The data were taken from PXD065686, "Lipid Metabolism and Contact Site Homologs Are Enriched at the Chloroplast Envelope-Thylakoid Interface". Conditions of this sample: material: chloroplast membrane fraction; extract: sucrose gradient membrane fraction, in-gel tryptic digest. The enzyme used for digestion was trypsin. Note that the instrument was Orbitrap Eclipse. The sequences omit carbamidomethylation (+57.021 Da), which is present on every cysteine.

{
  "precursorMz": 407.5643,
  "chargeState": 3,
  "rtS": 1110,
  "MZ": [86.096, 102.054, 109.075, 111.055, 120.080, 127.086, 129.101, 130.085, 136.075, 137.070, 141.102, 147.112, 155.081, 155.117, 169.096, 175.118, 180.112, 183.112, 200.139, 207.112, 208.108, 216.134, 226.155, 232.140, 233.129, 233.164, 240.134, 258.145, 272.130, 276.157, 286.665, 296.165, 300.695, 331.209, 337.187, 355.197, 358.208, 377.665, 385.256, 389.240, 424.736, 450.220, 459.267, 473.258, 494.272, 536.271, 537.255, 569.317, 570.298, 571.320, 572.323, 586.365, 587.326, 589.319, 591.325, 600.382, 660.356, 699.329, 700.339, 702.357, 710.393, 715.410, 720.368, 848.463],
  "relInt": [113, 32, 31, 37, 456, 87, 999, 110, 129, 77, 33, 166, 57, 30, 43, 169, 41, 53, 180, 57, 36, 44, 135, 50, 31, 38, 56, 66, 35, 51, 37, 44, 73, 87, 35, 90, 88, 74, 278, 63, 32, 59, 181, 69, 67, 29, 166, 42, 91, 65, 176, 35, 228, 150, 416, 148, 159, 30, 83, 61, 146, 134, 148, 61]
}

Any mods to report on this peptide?
No.

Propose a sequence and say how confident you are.
FKPKEPYVGR
Chance of being right: 0.99

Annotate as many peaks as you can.
F immonium 120.080
y5 591.325
y1 175.118
y6 720.368
b6-17 710.393
Y immonium 136.075
int. PKE 355.197
y3 331.209
y8(2+) 473.258
y4 494.272
y7 848.463
y6-18 702.357
y2 232.140
y5(2+) 296.165
int. PKE-18 337.187
y7(2+) 424.736
E immonium 102.054

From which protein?
Ferredoxin--NADP reductase, leaf isozyme, chloroplastic (PETH, P10933, Pisum sativum), residues 78 to 87 (other genes whose proteins hold it: 1).

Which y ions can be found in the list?
y1, y2, y3, y4, y5, y6, y7 and y8.

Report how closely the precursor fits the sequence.
theoretical_mz=407.5644; error=-0.2 ppm.

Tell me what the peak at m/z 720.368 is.
The signal at m/z 720.368 corresponds to y6, namely the last 6 residues (EPYVGR), charge 1+.